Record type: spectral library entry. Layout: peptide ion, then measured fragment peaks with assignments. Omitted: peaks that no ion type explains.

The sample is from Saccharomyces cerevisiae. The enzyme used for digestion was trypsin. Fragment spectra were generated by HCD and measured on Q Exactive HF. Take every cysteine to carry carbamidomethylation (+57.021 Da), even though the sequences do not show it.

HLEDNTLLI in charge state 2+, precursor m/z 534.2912
102.0554 45 immonium E
110.0717 42 immonium H
132.1020 67 y1
245.1862 95 y2
251.1500 48 b2
346.6537 27 b6-H2O++
609.2621 35 b5
692.3006 76 b6-H2O
710.3110 100 b6
805.3858 30 b7-H2O
823.3978 50 b7
Conf.: 0.99

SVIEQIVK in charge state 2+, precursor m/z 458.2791
101.0714 10 immonium Q
129.1025 22 y1-H2O
130.0866 9 y1-NH3
147.1130 20 y1
159.1130 100 a2
169.0971 7 b2-H2O
187.1080 22 b2
228.1711 6 y2-H2O
244.1655 19 y4++
246.1818 9 y2
359.2652 6 y3
371.1930 32 internal-IEQ
484.2765 9 internal-IEQI
487.3247 7 y4
616.3662 15 y5
729.4517 29 y6
Conf.: 0.99

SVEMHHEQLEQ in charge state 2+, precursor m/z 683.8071
110.0716 36 immonium H
130.0500 46 y1-NH3
147.0764 80 y1
159.1128 89 a2
187.1078 42 b2
258.1086 53 y2-H2O
316.1503 19 b3
489.7088 100 b8++
546.2466 24 b9++
584.2465 20 b5
610.7714 18 b10++
693.3134 12 a6
721.3077 25 b6
850.3504 41 b7
978.4087 63 b8
1034.4312 14 y8-NH3
1091.4943 30 b9
1220.5376 26 b10
Conf.: 0.99

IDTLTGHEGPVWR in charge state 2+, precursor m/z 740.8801
110.0717 8 immonium H
175.1190 20 y1
187.1444 35 internal-TL-CO
197.1289 6 internal-PV
201.1234 7 a2
215.1389 17 internal-TL
217.0811 8 internal-DT
229.1183 31 b2
312.1554 32 b3-H2O
330.1664 46 b3
361.1993 11 y2
425.2406 6 b4-H2O
440.7260 20 y7++
469.2362 11 y8++
519.7604 36 y9++
557.3210 14 y4
576.3021 15 y10++
614.3413 82 y5
617.8208 16 y11-H2O++
626.8256 44 y11++
675.3356 10 y12-H2O++
684.3394 21 y12++
710.3828 13 a7
731.8763 25 p-H2O++
738.3807 9 b7
743.3841 53 y6
867.4238 12 b8
880.4448 40 y7
924.4441 6 b9
937.4649 97 y8
1020.5099 6 y9-H2O
1021.4962 11 b10
1038.5128 100 y9
1120.5594 7 b11
1151.5939 19 y10
1252.6504 15 y11
1367.6676 8 y12
Conf.: 0.99

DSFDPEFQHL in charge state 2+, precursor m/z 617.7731
101.0713 5 immonium Q
102.0553 5 immonium E
110.0717 15 immonium H
120.0811 100 immonium F
175.0715 22 a2
203.0663 19 b2
269.1605 26 y2
332.1246 11 b3-H2O
380.1919 5 y3-NH3
385.6954 19 y6++
502.2302 8 internal-PEFQ
544.2913 9 y4
639.2869 10 internal-PEFQH
770.3829 37 y6
885.4059 6 y7
Conf.: 0.99